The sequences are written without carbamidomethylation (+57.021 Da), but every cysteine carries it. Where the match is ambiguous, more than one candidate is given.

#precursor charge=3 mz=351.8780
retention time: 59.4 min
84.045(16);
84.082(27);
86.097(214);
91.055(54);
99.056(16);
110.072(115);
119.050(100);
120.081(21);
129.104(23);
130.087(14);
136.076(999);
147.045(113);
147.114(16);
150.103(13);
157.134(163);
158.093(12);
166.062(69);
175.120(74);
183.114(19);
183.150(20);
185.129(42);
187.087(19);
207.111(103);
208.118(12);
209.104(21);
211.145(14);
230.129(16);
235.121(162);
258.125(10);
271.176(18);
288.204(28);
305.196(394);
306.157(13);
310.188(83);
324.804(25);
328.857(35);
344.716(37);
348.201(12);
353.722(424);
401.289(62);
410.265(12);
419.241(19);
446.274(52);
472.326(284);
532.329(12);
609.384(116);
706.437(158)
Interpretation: HPLFIWLK
How sure: 0.20
Other contenders: HPLFLWLK (0.20); VYRLAYLR (0.15)
Precursor neutral mass: 1052.612 Da
Fragment assignments under the best match:
- 147.114: y1
- 446.274: y3
- 706.437: y5
- 353.722: y5^2
- 410.265: y6^2
- 235.121: b2
- 348.201: b3
- 129.104: y1-18
- 130.087: y1-17
- 84.082: imm(K-17)
- 86.097: imm(L/I)
- 110.072: imm(H)
- 120.081: imm(F)

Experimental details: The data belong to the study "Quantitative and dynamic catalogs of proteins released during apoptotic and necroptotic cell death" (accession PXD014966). The sample was sourced from Homo sapiens. Sample details: time: 7 h; method: label-free. Protein cleavage by trypsin. Spectra were acquired by HCD fragmentation.